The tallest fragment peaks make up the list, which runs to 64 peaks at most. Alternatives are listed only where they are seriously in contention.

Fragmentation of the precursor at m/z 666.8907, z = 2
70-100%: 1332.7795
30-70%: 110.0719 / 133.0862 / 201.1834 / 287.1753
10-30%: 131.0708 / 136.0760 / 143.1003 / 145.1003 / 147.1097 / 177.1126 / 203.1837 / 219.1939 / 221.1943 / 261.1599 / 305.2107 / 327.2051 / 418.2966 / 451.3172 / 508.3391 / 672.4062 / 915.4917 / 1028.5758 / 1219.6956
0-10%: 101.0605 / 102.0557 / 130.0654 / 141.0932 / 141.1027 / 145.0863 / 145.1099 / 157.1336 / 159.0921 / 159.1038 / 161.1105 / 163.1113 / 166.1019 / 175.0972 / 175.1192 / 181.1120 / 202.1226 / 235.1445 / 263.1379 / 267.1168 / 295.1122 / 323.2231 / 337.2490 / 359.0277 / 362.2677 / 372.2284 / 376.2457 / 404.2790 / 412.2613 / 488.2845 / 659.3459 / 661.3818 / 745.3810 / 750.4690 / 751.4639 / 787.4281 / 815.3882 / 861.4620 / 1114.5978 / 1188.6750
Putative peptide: [+304.2054]-LNEIEAALR, 0.35; or [+304.2054]-LQDAEIARL, 0.20
Different peptides fit this precursor.
Observed mass: 1331.767 Da
What each peak is (best match):
175.1192	y1
672.4062	y6
915.4917	y8
418.2966	b1
661.3818	b3
1332.7795	p
102.0557	Imm-E
305.2107	intact tag

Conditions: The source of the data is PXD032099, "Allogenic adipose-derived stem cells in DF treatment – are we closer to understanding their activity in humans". Sample origin: Homo sapiens. Recorded for this sample: material: wound scraping; clinical group: neuropathic diabetic foot ulcer. Proteolytic enzyme: trypsin. Instrument: Q Exactive. Processing: isotope clusters collapsed and converted to charge 1; other peaks left as measured.